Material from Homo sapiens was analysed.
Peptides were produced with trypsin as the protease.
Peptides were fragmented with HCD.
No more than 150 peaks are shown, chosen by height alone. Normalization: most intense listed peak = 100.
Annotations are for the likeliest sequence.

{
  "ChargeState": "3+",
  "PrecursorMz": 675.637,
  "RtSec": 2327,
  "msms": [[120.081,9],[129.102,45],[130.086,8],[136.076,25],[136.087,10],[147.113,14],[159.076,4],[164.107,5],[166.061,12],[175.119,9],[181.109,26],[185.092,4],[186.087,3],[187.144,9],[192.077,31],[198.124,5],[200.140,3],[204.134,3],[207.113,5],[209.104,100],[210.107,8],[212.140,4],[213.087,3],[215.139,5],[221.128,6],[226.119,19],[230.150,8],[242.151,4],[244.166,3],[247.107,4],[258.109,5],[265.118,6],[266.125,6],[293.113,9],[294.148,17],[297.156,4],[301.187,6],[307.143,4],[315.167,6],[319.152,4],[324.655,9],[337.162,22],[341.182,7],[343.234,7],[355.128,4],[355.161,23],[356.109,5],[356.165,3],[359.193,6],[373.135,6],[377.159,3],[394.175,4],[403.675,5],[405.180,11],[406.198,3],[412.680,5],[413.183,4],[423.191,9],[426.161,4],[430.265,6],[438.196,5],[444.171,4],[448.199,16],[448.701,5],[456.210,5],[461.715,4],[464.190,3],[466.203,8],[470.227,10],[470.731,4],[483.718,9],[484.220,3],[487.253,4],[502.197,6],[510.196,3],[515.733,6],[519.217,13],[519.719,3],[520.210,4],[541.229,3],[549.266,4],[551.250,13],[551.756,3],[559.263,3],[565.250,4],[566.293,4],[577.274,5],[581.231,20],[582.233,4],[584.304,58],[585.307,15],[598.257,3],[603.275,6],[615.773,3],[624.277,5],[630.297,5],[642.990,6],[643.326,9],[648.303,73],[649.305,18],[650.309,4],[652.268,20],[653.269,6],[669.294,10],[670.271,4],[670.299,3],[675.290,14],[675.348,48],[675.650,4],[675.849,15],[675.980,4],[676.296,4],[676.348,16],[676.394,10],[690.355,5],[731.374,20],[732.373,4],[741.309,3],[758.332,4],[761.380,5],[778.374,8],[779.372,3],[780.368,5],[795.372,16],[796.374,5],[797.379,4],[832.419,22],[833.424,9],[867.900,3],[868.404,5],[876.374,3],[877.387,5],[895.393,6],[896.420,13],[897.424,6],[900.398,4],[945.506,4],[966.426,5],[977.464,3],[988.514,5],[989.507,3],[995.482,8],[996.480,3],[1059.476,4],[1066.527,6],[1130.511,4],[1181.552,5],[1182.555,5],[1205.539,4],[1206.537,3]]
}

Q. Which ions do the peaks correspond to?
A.
147.113  y1 +K
294.148  y2 +M[+15.9949]
423.191  y3 +E
551.250  y4 +Q
648.303  y5 +P
324.655  y5²⁺
795.372  y6 +F
896.420  y7 +T
1059.476  y8 +Y
1130.511  y9 +A
209.104  b2 +AH
337.162  b3 +Q
466.203  b4 +E
581.231  b5 +D
652.268  b6 +A
780.368  b7 +K
895.393  b8 +D
448.199  b8²⁺
966.426  b9 +A
483.718  b9²⁺
565.250  b10²⁺ +Y
615.773  b11²⁺ +T
129.102  y1-H2O
130.086  y1-NH3
230.150  y2-CH4SO
359.193  y3-CH4SO
405.180  y3-H2O
487.253  y4-CH4SO
584.304  y5-CH4SO
630.297  y5-H2O
731.374  y6-CH4SO
832.419  y7-CH4SO
995.482  y8-CH4SO
1066.527  y9-CH4SO
1181.552  y10-CH4SO
900.398  y15-NH3²⁺
319.152  b3-H2O
877.387  b8-H2O
181.109  a2
624.277  a6
198.124  internal PQ-CO
200.140  internal AK
226.119  internal PQ
247.107  internal YT-H2O
258.109  internal QE
265.118  internal YT
266.125  internal HQ
315.167  internal DAK
355.128  internal QED-H2O
355.161  internal PQE
373.135  internal QED
444.171  internal QEDA
502.197  internal PQEM[+15.9949]
510.196  internal HQED
120.081  immonium F
136.076  immonium Y
210.107  b2 iso1
356.165  internal PQE iso1
448.701  b8²⁺ iso1
484.220  b9²⁺ iso1
582.233  b5 iso1
585.307  y5-CH4SO iso1
649.305  y5 iso1
650.309  y5 iso2
653.269  b6 iso1
732.373  y6-CH4SO iso1
796.374  y6 iso1
797.379  y6 iso2
833.424  y7-CH4SO iso1
897.424  y7 iso1
996.480  y8-CH4SO iso1
1182.555  y10-CH4SO iso1

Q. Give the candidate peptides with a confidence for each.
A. AHQEDAKDAYTFPQEM[+15.9949]K - confident

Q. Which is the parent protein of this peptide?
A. Hemogen (HEMGN, Q9BXL5), residues 440 to 456.

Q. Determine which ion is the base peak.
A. At m/z 209.104: b2, corresponding to the first 2 residues (AH), charge 1+.